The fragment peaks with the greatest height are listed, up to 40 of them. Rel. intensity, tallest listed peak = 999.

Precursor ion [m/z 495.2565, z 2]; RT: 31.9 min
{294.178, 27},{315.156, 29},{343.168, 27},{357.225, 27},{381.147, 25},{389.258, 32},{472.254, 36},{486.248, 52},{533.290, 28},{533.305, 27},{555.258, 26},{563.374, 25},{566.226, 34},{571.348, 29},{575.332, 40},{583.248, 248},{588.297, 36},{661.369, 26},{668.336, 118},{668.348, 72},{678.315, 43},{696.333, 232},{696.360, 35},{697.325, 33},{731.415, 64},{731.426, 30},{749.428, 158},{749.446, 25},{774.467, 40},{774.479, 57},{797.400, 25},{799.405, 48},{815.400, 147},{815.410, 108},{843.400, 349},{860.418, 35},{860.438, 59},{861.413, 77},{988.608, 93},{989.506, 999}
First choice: (pyro)-QEADRLFK
Confidence: secure
Modifications: cyclisation to pyroglutamate on the N-terminus; Elemental formula: C44H68N12O14; Error: +0.7 ppm; Share of listed intensity explained: 69%; Backbone bonds with an ion: 5 of 7
Matched peaks:
y2+: 294.178
y4+: 563.374
y6+: 749.428
b5+: 583.248
b6+: 696.333
b7+: 843.400
y5-NH3+: 661.369
y6-H2O+: 731.415
b5-NH3+: 566.226
b6-H2O+: 678.315
a6+: 668.336
a7+: 815.410
precursor-H2O++: 486.248
precursor+: 989.506

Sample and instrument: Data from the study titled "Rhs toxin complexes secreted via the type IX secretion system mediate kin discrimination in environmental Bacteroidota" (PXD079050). The origin of the sample is Chryseobacterium nematophagum. Sample details: material: culture supernatant (secreted proteins); genotype: wild type; time: overnight culture; extract: TCA precipitation. Cleavage enzyme: trypsin. Instrument used: timsTOF HT.